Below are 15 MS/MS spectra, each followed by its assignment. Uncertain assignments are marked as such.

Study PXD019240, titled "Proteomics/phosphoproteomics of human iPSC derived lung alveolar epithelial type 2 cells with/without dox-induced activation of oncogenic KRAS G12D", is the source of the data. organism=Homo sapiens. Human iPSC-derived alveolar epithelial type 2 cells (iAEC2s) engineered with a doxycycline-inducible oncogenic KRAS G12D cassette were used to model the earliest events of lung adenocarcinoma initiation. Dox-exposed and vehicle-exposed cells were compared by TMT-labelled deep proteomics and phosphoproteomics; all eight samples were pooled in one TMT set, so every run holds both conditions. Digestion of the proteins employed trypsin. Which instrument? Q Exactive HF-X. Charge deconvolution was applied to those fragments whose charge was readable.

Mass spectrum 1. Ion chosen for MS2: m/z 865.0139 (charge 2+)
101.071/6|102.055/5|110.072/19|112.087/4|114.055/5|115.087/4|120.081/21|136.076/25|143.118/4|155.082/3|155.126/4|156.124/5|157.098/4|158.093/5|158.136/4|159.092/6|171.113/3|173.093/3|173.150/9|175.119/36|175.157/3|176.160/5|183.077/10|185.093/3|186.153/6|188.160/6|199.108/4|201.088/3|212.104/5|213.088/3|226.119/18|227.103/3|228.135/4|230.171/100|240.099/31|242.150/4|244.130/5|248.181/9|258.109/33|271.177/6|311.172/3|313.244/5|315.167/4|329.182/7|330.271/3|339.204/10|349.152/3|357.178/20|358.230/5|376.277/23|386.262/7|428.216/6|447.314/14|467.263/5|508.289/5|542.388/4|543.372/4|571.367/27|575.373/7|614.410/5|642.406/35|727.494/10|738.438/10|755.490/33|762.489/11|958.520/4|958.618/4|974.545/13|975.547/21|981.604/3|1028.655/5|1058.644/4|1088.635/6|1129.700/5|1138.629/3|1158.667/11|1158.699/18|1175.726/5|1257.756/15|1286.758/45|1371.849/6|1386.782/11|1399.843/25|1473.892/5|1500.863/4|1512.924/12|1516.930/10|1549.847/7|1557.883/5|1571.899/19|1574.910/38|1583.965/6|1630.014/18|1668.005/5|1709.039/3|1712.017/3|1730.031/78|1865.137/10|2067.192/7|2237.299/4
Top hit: [+229.1629]-IK[+100.0160]AIPQLQGYLR (prob. 90%)
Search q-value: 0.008
Observed mass: 1728.013 Da
Peak assignments:
immonium Q 101.07
immonium R-NH3 112.09
immonium Y 136.08
y1-NH3+ 158.09
y1+ 175.12
whole tag 230.17
y2-NH3+ 271.18
y4+ 508.29
a2+ 543.37
b2+ 571.37
a3+ 614.41
b3+ 642.41
a4+ 727.49
b4+ 755.49
y8+ 974.55
y10+ 1158.67
y11+ 1386.78

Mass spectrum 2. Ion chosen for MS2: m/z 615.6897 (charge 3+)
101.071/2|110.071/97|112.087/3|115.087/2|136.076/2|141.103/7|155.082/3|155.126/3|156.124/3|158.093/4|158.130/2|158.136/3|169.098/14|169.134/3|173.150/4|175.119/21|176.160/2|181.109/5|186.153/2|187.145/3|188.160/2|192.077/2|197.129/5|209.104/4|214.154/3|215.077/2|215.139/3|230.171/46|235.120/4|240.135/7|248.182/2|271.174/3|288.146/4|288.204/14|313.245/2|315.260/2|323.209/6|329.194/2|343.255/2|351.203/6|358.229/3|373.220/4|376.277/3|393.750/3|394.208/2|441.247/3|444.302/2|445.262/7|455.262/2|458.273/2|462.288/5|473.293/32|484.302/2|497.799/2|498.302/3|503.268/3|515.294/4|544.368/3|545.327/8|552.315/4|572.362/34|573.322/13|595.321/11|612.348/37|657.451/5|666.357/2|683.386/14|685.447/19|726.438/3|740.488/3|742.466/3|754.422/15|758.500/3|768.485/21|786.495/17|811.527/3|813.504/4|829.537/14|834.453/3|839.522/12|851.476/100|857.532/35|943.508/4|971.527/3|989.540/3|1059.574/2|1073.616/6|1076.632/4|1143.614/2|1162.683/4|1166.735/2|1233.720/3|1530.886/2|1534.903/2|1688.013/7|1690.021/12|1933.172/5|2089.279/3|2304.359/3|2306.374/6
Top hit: K[+229.1629]DVLTAHPAAPGPVSR (prob. 80%) or [+229.1629]-KDVLTAHPAAPGPVSR (prob. 20%)
Localization is not certain.
Observed mass: 1844.047 Da
Peak assignments for the leading candidate:
immonium H 110.07
immonium R-NH3 112.09
internal PA-CO 141.10
internal PG 155.08
y1-NH3+ 158.09
internal PA 169.10
internal PV-CO 169.13
y1+ 175.12
internal AH-CO 181.11
internal LT-CO 187.15
internal PV 197.13
internal AH 209.10
internal LT 215.14
whole tag 230.17
internal HP 235.12
internal PAA 240.14
internal PGPV 351.20
b5++ 393.75
internal PAAPG 394.21
y4-NH3+ 441.25
y4+ 458.27
b2+ 473.29
b7++ 497.80
y5+ 515.29
a3+ 544.37
b3+ 572.36
y6-NH3+ 595.32
y6+ 612.35
a4+ 657.45
y7-NH3+ 666.36
y7+ 683.39
b4+ 685.45
y8+ 754.42
a5+ 758.50
b5-H2O+ 768.49
b5+ 786.50
a6+ 829.54
y9-NH3+ 834.45
b6-H2O+ 839.52
y9+ 851.48
b6+ 857.53
y11+ 1059.57
b9+ 1162.68
b10+ 1233.72

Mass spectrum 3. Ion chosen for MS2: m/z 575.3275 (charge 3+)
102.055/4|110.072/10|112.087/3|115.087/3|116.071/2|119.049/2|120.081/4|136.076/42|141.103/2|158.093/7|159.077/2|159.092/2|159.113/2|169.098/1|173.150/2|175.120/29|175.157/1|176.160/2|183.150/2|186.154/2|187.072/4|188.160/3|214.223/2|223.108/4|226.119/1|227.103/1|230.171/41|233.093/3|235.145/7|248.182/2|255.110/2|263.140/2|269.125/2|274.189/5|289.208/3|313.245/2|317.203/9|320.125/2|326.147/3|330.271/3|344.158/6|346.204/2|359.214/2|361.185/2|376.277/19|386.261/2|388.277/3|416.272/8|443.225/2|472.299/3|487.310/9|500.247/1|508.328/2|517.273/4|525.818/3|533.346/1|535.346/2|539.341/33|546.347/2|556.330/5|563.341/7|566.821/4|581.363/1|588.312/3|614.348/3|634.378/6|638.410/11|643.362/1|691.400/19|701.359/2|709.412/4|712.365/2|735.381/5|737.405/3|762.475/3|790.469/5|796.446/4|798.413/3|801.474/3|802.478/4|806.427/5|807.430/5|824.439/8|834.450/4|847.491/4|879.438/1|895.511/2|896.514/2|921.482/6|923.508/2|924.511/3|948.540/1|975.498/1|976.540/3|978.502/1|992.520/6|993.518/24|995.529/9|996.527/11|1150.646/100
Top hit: K[+229.1629]ESYSVYVYK[+229.1629] (prob. 95%)
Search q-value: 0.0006
Observed mass: 1722.961 Da
Peak assignments:
immonium E 102.06
immonium Y 136.08
whole tag 230.17
a1+ 330.27
y1+ 376.28
b2+ 487.31
y2+ 539.34
a3+ 546.35
b3-H2O+ 556.33
y7-H2O++ 566.82
y3+ 638.41
a4+ 709.41
b4+ 737.41
a5+ 796.45
y4+ 801.47
b5-H2O+ 806.43
b5+ 824.44
a6+ 895.51
b6+ 923.51
y7+ 1150.65

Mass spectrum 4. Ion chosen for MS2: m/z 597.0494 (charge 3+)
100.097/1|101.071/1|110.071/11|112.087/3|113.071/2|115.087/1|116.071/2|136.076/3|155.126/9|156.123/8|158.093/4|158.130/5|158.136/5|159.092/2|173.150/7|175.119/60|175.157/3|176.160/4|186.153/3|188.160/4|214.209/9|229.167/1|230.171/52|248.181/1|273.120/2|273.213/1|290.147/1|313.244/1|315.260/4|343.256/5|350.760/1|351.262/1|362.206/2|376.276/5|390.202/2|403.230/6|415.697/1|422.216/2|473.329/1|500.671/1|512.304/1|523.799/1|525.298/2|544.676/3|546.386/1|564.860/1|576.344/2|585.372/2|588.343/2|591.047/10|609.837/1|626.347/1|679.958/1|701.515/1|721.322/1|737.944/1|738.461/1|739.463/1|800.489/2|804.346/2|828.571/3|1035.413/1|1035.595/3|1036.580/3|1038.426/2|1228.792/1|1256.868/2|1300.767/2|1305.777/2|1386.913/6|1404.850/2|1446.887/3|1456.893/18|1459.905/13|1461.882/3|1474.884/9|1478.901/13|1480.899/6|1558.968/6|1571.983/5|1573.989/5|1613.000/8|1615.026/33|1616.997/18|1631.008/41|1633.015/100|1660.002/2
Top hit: [+229.1629]-LK[+229.1629]QAK[+229.1629]ELDR selected as M+1 (prob. 99%)
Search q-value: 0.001
Observed mass: 1788.126 Da (M+1 peak)
Peak assignments:
immonium Q 101.07
immonium R-NH3 112.09
y1-NH3+ 158.09
y1+ 175.12
whole tag 230.17
y2-NH3+ 273.12
y2+ 290.15
a1+ 315.26
b1+ 343.26
b2++ 350.76
b2++ isotope 351.26
y3+ 403.23
p-NH3+++ 591.05
b3+ 828.57
b5+ 1256.87

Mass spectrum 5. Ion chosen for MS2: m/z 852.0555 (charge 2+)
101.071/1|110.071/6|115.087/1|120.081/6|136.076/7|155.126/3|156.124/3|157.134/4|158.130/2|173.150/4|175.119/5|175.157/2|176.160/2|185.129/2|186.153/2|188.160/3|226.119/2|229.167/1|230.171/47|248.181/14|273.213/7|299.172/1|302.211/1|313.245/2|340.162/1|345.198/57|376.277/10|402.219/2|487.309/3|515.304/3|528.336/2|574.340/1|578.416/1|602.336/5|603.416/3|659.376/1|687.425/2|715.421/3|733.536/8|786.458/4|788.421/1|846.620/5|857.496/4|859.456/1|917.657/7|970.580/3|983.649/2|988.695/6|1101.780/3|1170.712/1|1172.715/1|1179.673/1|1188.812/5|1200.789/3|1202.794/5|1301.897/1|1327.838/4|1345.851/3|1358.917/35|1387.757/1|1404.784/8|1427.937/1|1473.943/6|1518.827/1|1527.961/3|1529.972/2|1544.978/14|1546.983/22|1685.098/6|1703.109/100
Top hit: [+229.1629]-N[+0.9840]GLSLAALK[+229.1629]K[+229.1629] (prob. 99%)
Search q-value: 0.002
Observed mass: 1702.096 Da
Peak assignments:
whole tag 230.17
b1+ 345.20
y1+ 376.28
b2+ 402.22
a3+ 487.31
b3+ 515.30
a4+ 574.34
b4+ 602.34
a5+ 687.43
b5+ 715.42
y2+ 733.54
b6+ 786.46
y3+ 846.62
b7+ 857.50
y4+ 917.66
b8+ 970.58
y5+ 988.70
y6+ 1101.78
y7+ 1188.81
y8+ 1301.90
b9+ 1327.84
y9+ 1358.92
p+ 1703.11

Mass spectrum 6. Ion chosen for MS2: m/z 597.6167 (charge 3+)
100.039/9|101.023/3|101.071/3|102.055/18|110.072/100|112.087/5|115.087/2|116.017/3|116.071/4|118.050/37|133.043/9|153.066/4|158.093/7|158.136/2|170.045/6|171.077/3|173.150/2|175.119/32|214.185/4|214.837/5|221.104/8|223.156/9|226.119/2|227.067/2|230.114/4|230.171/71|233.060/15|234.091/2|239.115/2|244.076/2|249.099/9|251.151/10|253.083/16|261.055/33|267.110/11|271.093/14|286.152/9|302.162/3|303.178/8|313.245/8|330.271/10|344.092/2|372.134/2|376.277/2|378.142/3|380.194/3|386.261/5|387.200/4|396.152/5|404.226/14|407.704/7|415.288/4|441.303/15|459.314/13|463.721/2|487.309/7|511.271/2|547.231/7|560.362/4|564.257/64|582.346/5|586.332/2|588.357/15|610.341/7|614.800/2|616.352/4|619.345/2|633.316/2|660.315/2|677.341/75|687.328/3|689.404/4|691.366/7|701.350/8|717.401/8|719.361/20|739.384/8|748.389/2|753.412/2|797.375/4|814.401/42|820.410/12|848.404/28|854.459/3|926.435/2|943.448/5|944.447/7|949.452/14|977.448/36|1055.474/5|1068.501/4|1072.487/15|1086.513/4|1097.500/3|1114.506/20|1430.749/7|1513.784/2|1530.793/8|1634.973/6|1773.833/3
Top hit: [+229.1629]-C[+57.0215]TK[+100.0160]EEHLC[+57.0215]TQR (prob. 90%)
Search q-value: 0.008
Observed mass: 1789.828 Da
Peak assignments:
immonium Q 101.07
immonium E 102.06
immonium H 110.07
immonium R-NH3 112.09
immonium C(cam) 133.04
y1-NH3+ 158.09
y1+ 175.12
internal HL-CO 223.16
internal TQ 230.11
whole tag 230.17
internal EH-CO 239.12
internal EH-H2O 249.10
internal HL 251.15
internal EH 267.11
y2-NH3+ 286.15
y2+ 303.18
internal EEH-H2O 378.14
internal EHL 380.19
y3-NH3+ 387.20
internal EEH 396.15
y3+ 404.23
y6++ 407.70
y4-NH3+ 547.23
y4+ 564.26
y5-NH3+ 660.32
y5+ 677.34
a3+ 691.37
b3-H2O+ 701.35
b3+ 719.36
y6-NH3+ 797.38
y6+ 814.40
a4+ 820.41
b4+ 848.40
y7+ 943.45
a5+ 949.45
b5+ 977.45
y8+ 1072.49
a6+ 1086.51
b6+ 1114.51

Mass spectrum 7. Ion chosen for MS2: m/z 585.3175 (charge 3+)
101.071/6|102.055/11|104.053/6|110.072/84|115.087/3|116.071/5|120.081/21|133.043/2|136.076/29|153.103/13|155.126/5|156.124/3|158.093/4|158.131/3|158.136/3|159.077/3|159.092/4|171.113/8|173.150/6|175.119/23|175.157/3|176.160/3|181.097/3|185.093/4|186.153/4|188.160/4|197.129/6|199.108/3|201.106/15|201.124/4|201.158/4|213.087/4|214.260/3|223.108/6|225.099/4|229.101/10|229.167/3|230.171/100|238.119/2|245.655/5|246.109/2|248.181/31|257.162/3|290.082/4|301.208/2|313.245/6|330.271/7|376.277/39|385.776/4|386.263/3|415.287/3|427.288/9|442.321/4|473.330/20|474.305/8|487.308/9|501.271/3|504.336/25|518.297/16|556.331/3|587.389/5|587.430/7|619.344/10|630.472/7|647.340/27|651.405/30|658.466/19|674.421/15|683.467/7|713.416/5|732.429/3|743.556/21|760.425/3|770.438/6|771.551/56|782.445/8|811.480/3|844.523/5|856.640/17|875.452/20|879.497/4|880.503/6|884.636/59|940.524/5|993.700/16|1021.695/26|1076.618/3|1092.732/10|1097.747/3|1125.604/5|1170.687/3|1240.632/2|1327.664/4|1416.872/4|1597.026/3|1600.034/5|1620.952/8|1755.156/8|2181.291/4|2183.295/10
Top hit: K[+229.1629]C[+57.0215]EIDPMFQK[+229.1629] (prob. 99%)
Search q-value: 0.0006
Observed mass: 1752.931 Da
Peak assignments:
immonium Q 101.07
immonium E 102.06
immonium M 104.05
immonium F 120.08
immonium C(cam) 133.04
whole tag 230.17
a1+ 330.27
y1+ 376.28
y2-NH3+ 487.31
b2-NH3+ 501.27
y2+ 504.34
b2+ 518.30
a3+ 619.34
b3+ 647.34
y3+ 651.41
a4+ 732.43
b4+ 760.43
y4+ 782.45
b5+ 875.45
y5+ 879.50

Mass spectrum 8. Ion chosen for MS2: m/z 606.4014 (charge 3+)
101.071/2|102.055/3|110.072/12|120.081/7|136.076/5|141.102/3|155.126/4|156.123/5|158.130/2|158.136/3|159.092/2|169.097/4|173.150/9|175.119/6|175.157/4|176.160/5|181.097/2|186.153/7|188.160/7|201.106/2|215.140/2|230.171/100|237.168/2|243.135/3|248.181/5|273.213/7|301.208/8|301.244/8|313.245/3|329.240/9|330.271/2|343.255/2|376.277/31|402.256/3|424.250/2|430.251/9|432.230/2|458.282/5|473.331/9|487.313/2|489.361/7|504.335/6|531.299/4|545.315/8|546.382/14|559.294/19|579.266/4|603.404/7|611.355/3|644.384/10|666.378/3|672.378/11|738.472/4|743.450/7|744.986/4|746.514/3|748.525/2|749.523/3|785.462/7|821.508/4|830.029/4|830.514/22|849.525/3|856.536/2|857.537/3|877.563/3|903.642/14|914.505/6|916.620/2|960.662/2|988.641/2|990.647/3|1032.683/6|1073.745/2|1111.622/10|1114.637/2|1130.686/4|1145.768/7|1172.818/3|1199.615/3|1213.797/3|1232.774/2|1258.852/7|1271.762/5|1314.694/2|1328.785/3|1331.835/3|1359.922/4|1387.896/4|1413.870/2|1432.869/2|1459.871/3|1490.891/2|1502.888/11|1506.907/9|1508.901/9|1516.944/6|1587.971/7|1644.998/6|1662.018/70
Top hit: [+229.1629]-VESVVIK[+229.1629]NLK[+229.1629] selected as M+1 (prob. 90%)
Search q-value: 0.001
Observed mass: 1816.182 Da (M+1 peak)
Peak assignments:
immonium E 102.06
whole tag 230.17
a1+ 301.24
b1+ 329.24
y1+ 376.28
b2+ 458.28
y2+ 489.36
b3+ 545.32
y3+ 603.40
b4+ 644.38
b5+ 743.45
b6+ 856.54
b6+ isotope 857.54
y4+ 960.66
y5+ 1073.75
y6+ 1172.82
b7+ 1213.80

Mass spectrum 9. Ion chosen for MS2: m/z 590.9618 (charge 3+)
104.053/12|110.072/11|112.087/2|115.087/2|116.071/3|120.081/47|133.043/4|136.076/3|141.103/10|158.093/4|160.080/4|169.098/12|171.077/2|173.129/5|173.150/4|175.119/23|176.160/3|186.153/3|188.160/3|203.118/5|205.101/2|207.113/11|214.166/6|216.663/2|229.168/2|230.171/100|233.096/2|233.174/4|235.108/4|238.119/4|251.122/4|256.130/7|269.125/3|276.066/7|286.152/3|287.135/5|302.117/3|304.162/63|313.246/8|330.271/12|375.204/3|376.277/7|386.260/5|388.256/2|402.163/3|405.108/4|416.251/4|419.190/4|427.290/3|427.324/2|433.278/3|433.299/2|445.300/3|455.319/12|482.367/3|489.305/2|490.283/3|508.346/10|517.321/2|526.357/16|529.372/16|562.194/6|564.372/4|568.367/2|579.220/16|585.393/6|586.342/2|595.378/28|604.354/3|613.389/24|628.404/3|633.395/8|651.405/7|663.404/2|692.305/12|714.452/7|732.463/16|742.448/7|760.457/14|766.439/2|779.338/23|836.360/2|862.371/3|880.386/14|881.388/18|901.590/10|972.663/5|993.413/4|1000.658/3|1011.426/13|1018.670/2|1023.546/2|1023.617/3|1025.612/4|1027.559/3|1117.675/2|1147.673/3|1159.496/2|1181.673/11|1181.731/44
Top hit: K[+229.1629]PASFMTSIC[+57.0215]DER (prob. 99%)
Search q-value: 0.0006
Observed mass: 1769.864 Da
Peak assignments:
immonium M 104.05
immonium R-NH3 112.09
immonium F 120.08
immonium C(cam) 133.04
internal PA-CO 141.10
y1-NH3+ 158.09
internal PA 169.10
y1+ 175.12
internal MT-CO 205.10
internal SF-CO 207.11
whole tag 230.17
internal MT 233.10
internal SF 235.11
internal PAS-H2O 238.12
internal PAS 256.13
internal C[+57.0215]D 276.07
y2-H2O+ 286.15
y2-NH3+ 287.14
y2+ 304.16
a1+ 330.27
y3-NH3+ 402.16
internal C[+57.0215]DE 405.11
y3+ 419.19
a2+ 427.32
b2+ 455.32
b3-H2O+ 508.35
b3+ 526.36
y4-NH3+ 562.19
y4+ 579.22
a4+ 585.39
b4-H2O+ 595.38
b4+ 613.39
y5+ 692.31
a5+ 732.46
b5-H2O+ 742.45
b5+ 760.46
y6+ 779.34
y7-H2O+ 862.37
y7+ 880.39
y8-H2O+ 993.41
y8+ 1011.43

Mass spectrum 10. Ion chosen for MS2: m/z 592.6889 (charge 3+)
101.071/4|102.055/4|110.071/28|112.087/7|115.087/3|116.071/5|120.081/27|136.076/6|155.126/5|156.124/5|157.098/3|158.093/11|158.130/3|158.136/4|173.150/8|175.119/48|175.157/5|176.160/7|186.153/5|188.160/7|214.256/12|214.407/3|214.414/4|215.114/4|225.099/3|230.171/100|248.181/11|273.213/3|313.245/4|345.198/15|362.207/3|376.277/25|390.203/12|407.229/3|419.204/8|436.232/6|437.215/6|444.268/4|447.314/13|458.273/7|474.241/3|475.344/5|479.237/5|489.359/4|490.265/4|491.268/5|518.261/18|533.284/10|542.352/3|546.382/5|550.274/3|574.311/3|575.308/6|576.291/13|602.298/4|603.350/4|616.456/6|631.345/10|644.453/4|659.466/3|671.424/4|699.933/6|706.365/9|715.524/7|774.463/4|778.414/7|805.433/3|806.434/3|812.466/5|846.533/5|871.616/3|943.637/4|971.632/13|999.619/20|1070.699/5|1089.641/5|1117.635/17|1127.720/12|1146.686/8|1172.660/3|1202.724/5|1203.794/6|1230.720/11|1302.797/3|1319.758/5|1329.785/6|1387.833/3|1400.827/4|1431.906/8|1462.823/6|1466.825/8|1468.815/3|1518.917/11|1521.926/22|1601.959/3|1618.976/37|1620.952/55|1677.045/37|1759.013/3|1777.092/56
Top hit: [+229.1629]-GK[+229.1629]VK[+100.0160]VGVNGFGR (prob. 80%)
Observed mass: 1775.045 Da
Peak assignments:
immonium R-NH3 112.09
immonium F 120.08
y1-NH3+ 158.09
y1+ 175.12
y2-NH3+ 215.11
whole tag 230.17
y4-NH3+ 419.20
y4+ 436.23
y5+ 550.27
a2+ 616.46
b2+ 644.45
y7+ 706.37
a3+ 715.52
y8+ 805.43
a4+ 943.64
b4+ 971.63
b5+ 1070.70
b6+ 1127.72
b11+ 1601.96

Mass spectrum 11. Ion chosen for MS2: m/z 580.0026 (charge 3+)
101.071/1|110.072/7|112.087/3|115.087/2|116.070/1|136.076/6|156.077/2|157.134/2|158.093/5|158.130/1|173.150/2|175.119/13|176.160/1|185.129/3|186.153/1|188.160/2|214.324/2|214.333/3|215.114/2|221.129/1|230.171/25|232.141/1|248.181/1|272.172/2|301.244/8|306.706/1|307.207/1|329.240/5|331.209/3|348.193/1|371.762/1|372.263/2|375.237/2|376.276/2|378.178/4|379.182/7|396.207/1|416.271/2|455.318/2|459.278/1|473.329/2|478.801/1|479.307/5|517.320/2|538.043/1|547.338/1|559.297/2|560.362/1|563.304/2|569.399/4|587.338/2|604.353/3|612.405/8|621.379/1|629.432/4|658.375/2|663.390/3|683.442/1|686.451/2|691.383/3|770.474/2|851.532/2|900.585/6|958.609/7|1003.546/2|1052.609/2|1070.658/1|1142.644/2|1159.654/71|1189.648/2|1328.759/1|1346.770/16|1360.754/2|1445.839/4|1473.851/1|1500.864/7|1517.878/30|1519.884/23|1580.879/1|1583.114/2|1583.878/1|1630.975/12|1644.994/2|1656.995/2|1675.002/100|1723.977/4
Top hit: [+229.1629]-VSTSSM[+15.9949]GTLPK[+229.1629]R (prob. 90%)
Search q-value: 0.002
Observed mass: 1736.986 Da
Peak assignments:
immonium R-NH3 112.09
y1-NH3+ 158.09
y1+ 175.12
whole tag 230.17
a1+ 301.24
y3-NH3++ 306.71
b1+ 329.24
y4++ 371.76
b2+ 416.27
b3+ 517.32
b4+ 604.35
y3-NH3+ 612.41
y3+ 629.43
a5+ 663.39
b5+ 691.38
y6+ 900.59
y8-CH4SO+ 1070.66

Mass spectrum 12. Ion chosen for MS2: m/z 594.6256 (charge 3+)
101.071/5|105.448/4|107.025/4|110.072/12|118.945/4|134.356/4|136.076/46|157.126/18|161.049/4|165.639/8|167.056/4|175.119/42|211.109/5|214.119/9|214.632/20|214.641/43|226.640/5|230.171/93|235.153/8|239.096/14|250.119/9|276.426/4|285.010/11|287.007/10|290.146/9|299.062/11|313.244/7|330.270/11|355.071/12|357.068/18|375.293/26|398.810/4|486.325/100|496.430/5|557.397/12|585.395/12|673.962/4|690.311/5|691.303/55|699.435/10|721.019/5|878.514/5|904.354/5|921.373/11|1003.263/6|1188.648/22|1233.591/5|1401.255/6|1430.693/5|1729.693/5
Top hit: K[+229.1629]QVNYNDGSQEDR (prob. 85%)
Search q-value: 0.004
Observed mass: 1780.855 Da
Peak assignments:
immonium Q 101.07
immonium Y 136.08
y1+ 175.12
internal VN 214.12
whole tag 230.17
b2-NH3++ 235.15
y2+ 290.15
a1+ 330.27
b2+ 486.33
a3+ 557.40
b3+ 585.40
y6+ 691.30
b4+ 699.44

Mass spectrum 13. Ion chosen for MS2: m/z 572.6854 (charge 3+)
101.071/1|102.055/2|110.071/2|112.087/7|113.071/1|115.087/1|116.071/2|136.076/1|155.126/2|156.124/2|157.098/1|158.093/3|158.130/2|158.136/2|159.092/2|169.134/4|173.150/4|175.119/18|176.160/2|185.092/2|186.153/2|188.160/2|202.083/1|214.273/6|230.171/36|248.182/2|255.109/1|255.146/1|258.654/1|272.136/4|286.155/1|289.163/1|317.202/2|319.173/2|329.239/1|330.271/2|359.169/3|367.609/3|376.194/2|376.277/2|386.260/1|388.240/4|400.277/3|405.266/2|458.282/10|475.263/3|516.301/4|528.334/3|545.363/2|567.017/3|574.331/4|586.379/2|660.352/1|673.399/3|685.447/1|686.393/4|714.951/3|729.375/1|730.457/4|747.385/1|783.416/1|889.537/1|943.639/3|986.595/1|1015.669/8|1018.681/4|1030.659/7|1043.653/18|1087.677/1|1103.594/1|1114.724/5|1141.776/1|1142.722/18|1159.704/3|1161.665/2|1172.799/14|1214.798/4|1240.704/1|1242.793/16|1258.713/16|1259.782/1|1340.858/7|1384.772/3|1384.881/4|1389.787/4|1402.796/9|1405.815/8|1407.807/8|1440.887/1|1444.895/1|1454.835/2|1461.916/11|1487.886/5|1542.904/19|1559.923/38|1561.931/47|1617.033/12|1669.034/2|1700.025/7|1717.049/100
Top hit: [+229.1629]-K[+100.0160]VEK[+229.1629]VVVSNR (prob. 90%)
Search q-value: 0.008
Observed mass: 1715.034 Da
Peak assignments:
immonium E 102.06
immonium R-NH3 112.09
y1-NH3+ 158.09
y1+ 175.12
whole tag 230.17
y2-NH3+ 272.14
y2+ 289.16
y3-NH3+ 359.17
y3+ 376.19
b1+ 458.28
y4+ 475.26
p-NH3+++ 567.02
y5+ 574.33
y6+ 673.40
b3+ 686.39
y7+ 1030.66
b4+ 1043.65
a5+ 1114.72
b5+ 1142.72
y8+ 1159.70
b7+ 1340.86

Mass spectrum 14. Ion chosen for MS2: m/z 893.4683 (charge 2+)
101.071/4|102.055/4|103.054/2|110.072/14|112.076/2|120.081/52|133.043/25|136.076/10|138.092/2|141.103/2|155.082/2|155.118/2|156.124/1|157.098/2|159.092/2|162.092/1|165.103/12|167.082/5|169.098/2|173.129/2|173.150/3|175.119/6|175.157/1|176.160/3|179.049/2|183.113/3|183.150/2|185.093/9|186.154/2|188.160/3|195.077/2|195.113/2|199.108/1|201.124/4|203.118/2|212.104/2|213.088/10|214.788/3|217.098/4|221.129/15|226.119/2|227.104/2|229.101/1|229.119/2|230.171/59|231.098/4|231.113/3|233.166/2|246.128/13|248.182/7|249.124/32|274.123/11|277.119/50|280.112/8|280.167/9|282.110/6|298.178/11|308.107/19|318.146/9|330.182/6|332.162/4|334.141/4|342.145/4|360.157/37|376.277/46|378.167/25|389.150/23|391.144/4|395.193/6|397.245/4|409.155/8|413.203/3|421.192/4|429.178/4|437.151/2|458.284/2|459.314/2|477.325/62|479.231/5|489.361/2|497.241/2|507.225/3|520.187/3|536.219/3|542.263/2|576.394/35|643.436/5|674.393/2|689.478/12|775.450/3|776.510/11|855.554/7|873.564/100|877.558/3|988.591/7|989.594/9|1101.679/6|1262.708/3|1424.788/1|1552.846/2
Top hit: FETFC[+57.0215]LDPSLVTK[+229.1629] (prob. 99%)
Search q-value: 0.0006
Observed mass: 1784.922 Da
Peak assignments:
immonium E 102.06
immonium F 120.08
immonium C(cam) 133.04
internal PS-CO 157.10
internal PS-H2O 167.08
internal SL-CO 173.13
internal SL-H2O 183.11
internal PS 185.09
internal SL 201.12
internal DP 213.09
internal LD 229.12
whole tag 230.17
internal ET 231.10
internal C[+57.0215]L-CO 246.13
a2+ 249.12
internal C[+57.0215]L 274.12
b2+ 277.12
internal FC[+57.0215]-CO 280.11
internal PSL-H2O 280.17
internal PSL 298.18
internal FC[+57.0215] 308.11
b3-H2O+ 360.16
y1+ 376.28
b3+ 378.17
internal C[+57.0215]LD 389.15
internal TFC[+57.0215]-H2O 391.14
internal PSLV 397.25
internal TFC[+57.0215] 409.16
internal LDPS 413.20
internal FC[+57.0215]L 421.19
y2-H2O+ 459.31
y2+ 477.33
b4-H2O+ 507.23
internal FC[+57.0215]LD 536.22
y3+ 576.39
y4+ 689.48
y5+ 776.51
y6-H2O+ 855.55
y6+ 873.56
y7+ 988.59
y8+ 1101.68

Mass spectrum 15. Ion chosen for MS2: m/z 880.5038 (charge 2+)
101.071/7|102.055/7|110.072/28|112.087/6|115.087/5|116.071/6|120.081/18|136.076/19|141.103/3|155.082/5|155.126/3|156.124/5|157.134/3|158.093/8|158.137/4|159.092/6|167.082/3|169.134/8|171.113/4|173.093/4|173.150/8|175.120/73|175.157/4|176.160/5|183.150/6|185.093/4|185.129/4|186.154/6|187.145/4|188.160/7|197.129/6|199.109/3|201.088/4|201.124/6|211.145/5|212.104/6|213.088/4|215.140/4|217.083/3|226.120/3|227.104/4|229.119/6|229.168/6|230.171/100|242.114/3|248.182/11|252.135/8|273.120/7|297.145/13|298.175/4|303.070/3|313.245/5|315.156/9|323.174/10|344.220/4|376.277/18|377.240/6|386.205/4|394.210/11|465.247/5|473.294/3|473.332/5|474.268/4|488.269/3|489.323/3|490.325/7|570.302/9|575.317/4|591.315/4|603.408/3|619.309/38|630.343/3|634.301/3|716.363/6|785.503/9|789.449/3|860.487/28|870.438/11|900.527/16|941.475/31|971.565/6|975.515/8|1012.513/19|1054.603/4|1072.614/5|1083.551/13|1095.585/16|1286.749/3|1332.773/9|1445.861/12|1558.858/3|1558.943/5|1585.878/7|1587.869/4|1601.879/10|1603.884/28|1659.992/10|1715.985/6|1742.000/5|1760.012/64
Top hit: [+229.1629]-TILK[+100.0160]DATLTALDR (prob. 90%)
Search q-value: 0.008
Observed mass: 1758.993 Da
Peak assignments:
immonium R-NH3 112.09
y1-NH3+ 158.09
y1+ 175.12
whole tag 230.17
y2-NH3+ 273.12
y3-NH3+ 386.21
y4+ 474.27
y5+ 575.32
b4+ 785.50
y7+ 789.45
y8+ 860.49
b5+ 900.53
b6+ 971.57
y9+ 975.52
b7-H2O+ 1054.60
b7+ 1072.61
b9+ 1286.75
p+ 1760.01